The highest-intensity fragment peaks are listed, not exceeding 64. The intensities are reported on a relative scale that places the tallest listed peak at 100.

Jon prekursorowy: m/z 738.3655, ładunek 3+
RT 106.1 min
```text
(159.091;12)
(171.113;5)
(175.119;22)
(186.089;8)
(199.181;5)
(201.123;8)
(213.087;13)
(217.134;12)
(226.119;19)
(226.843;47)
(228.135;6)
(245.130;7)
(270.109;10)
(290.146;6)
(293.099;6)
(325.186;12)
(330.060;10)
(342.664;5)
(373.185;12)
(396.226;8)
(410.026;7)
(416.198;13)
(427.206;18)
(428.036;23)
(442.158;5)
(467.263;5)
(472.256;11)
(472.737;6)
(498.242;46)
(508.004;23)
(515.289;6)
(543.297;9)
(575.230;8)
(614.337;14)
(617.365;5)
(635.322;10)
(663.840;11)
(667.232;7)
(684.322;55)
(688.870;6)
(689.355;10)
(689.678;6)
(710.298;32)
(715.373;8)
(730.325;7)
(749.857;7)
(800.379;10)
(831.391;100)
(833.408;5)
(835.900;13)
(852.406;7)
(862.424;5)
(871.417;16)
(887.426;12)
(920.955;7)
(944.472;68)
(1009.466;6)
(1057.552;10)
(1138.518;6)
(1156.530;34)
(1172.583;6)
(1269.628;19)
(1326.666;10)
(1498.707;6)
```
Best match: FPQVAATGDGPDIIFWAHDR, 99%
Modifications: none; Calculated monoisotopic mass: 2212.0702 Da; Precursor mass error: +2.0 ppm; Matched intensity: 72%; Cleavages seen: 17 of 19; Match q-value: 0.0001; Source protein: Maltose/maltodextrin-binding periplasmic protein (malE, P0AEY0); Location: 73-92; Organism: Escherichia coli
Explained peaks: 159.091 = imm. W, 171.113 = internal-VA, 175.119 = y1, 213.087 = internal-PD, 217.134 = a2, 226.119 = internal-PQ, 228.135 = internal-QV, 245.130 = b2, 270.109 = internal-DGP, 290.146 = y2, 325.186 = internal-PQV, 342.664 = y5++, 373.185 = b3, 396.226 = internal-PQVA, 416.198 = y6++, 427.206 = y3, 467.263 = internal-PQVAA, 472.256 = b4, 472.737 = y7++, 498.242 = y4, 543.297 = b5, 614.337 = b6, 635.322 = y10++, 663.840 = y11++, 684.322 = y5, 715.373 = b7, 749.857 = y13++, 800.379 = y14++, 831.391 = y6, 835.900 = y15++, 862.424 = y16-H2O++, 871.417 = y16++, 887.426 = b9, 920.955 = y17++, 944.472 = y7, 1057.552 = y8, 1138.518 = b12-H2O, 1156.530 = b12, 1172.583 = y9, 1326.666 = y11, 1498.707 = y13

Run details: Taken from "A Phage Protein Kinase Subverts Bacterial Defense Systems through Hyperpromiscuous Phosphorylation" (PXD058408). Sampled organism(s): Escherichia coli. Conditions of this sample: material: cells. Digestion protease: trypsin. Tandem mass spectra were obtained by HCD.